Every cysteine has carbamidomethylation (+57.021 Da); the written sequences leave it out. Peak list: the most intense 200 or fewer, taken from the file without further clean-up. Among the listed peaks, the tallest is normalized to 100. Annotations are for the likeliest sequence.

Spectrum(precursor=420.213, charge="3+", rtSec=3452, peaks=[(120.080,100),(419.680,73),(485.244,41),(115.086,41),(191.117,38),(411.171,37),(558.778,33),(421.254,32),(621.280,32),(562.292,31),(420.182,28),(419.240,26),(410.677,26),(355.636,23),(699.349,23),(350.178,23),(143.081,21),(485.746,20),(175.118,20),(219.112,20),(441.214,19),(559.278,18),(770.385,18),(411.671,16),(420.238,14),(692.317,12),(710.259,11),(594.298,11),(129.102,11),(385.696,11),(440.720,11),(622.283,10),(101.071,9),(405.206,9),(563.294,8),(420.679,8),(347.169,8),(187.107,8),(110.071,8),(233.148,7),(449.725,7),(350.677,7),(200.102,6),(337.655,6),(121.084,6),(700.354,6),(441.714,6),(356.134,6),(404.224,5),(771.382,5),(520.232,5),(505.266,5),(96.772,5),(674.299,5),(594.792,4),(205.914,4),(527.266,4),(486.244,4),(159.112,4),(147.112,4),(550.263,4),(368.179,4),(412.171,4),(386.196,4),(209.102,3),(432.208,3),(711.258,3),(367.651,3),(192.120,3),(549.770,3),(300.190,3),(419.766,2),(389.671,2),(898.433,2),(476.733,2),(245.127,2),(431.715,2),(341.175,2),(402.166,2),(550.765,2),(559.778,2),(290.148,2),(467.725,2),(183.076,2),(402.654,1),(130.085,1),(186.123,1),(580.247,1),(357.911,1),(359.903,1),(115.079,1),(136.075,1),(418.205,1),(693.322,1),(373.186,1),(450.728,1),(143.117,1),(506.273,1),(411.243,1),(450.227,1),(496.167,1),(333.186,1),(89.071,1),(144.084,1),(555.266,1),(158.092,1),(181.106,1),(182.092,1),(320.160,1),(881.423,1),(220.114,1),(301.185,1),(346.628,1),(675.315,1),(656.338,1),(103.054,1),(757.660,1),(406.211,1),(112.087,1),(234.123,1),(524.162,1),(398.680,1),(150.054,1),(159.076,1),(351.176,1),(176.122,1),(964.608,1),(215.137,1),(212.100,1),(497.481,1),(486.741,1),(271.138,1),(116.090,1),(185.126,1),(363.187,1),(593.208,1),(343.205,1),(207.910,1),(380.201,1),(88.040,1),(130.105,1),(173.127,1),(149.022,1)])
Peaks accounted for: 175.118 y_1, 333.186 y_3, 404.224 y_4, 505.266 y_5, 562.292 y_6, 699.349 y_7, 350.178 y_7++, 770.385 y_8, 385.696 y_8++, 449.725 y_9++, 485.244 y_10++, 558.778 y_11++, 594.298 y_12++, 143.081 b_2, 290.148 b_3, 158.092 y_1-NH3, 341.175 y_7-H2O++, 881.423 y_9-NH3, 440.720 y_9-H2O++, 441.214 y_9-NH3++, 476.733 y_10-NH3++, 549.770 y_11-H2O++, 550.263 y_11-NH3++, 115.086 a_2, 159.076 int. GT, 181.106 int. AH-CO, 191.117 int. AF-CO, 200.102 int. AQ, 209.102 int. AH, 219.112 int. AF, 271.138 int. AQA, 347.169 int. FAQ, 418.205 int. AFAQ, 101.071 immonium Q, 110.071 immonium H, 112.087 immonium R-NH3, 120.080 immonium F, 116.090 a_2 iso1, 121.084 immonium F iso1, 144.084 b_2 iso1, 176.122 y_1 iso1, 192.120 int. AF-CO iso1, 220.114 int. AF iso1, 350.677 y_7++ iso1, 351.176 y_7++ iso2, 386.196 y_8++ iso1, 441.714 y_9-NH3++ iso1, 450.227 y_9++ iso1, 450.728 y_9++ iso2, 485.746 y_10++ iso1, 486.244 y_10++ iso2, 486.741 y_10++ iso3, 506.273 y_5 iso1, 550.765 y_11-NH3++ iso1, 559.278 y_11++ iso1, 559.778 y_11++ iso2, 563.294 y_6 iso1, 700.354 y_7 iso1, 771.382 y_8 iso1
Potential peptides:
  AAFAQAHGTAASR: firm, 99%
Theoretical neutral mass: 1257.6214 Da
Explained intensity: 55%
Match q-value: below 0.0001
Precursor neutral mass: 1257.617 Da
Residues the ladder does not order: A11-S12

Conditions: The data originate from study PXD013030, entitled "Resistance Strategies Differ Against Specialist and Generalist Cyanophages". Sample conditions: organism: Synechococcus; treatment: cyanophage infection. Peptides were generated by digestion with trypsin. The fragmentation method was HCD, and the measurements were made on Q Exactive.